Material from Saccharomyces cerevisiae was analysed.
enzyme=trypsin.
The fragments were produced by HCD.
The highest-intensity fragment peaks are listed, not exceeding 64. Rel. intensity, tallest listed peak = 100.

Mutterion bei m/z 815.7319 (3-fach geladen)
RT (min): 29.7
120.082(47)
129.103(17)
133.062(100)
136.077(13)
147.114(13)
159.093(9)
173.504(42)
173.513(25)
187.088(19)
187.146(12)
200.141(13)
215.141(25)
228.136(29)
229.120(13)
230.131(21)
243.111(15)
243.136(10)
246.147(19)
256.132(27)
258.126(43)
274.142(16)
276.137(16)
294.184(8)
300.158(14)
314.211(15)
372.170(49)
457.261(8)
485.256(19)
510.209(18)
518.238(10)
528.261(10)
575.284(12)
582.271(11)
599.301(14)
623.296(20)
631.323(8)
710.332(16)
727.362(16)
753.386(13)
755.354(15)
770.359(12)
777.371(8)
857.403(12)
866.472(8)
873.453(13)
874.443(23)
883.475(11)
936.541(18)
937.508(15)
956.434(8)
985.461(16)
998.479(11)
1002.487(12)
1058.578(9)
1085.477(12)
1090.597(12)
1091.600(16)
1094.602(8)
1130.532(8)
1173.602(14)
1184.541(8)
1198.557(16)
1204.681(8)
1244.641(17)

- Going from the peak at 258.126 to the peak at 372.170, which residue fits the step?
  Observed difference: 114.044. Matching residue: asparagine (N). Residue mass: 114.043.

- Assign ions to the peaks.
  immonium F 120.082, y1 133.062, immonium W 159.093, internal-IE-CO 215.141, y2-H2O 228.136, y2-NH3 229.120, a2 230.131, internal-NQ 243.111, internal-IE 243.136, y2 246.147, b2 258.126, internal-QF 276.137, b3 372.170, a4 457.261, b4 485.256, internal-NQFQ 518.238, internal-WNLN 528.261, b5-NH3 582.271, b5 599.301, b6-NH3 710.332, b6 727.362, y7 755.354, y14-H2O^2 777.371, b7-NH3 857.403, b8-NH3 985.461, y9-NH3 998.479, b8 1002.487, y10 1130.532, y11-NH3 1184.541

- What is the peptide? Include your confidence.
  AWNLNQFQIEADFIGHNSNIN
Certainty: secure

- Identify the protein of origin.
  Small ribosomal subunit protein RACK1 (ASC1, P38011), residues 180 to 200.

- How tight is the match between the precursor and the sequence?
  A theoretical m/z of 815.7243 puts the error at +9.4 ppm.

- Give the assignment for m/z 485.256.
  The identity of the m/z 485.256 peak is b4: the first 4 residues (AWNL), charge 1+.

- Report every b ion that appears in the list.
  b2, b3, b4, b5, b6 and b8.